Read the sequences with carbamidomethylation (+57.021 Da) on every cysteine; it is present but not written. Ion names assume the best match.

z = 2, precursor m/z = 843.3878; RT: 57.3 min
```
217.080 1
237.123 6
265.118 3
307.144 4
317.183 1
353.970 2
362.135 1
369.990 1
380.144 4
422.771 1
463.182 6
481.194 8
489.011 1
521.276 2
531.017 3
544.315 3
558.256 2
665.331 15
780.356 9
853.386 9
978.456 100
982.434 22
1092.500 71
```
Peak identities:
  307.144 y2
  521.276 y4
  665.331 y6
  780.356 y7
  978.456 y9
  1092.500 y10
  265.118 b2
  380.144 b3
  481.194 b4
  362.135 b3-H2O
  463.182 b4-H2O
  237.123 a2
  217.080 int. DT
Matches:
1. TYDTINPTDGSTICK: confident
Modified residues: only the fixed ones
Monoisotopic mass: 1684.7614 Da
Error: -0.2 ppm
Source protein: Mitochondrial 10-formyltetrahydrofolate dehydrogenase (ALDH1L2, Q3SY69)
Location: 459-473
Organism: Homo sapiens
Stretches of unproven order: T1-Y2, P7-T8, G10-S11, T12-I13, C14-K15

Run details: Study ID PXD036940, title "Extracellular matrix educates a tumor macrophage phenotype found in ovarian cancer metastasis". This one is from Homo sapiens. Experimental condition: clinical group: ovarian cancer metastasis; extract: ECM enrichment, urea solubilization, trypsin digest. The protein sample was treated with trypsin for digestion. Acquisition was done on Q Exactive.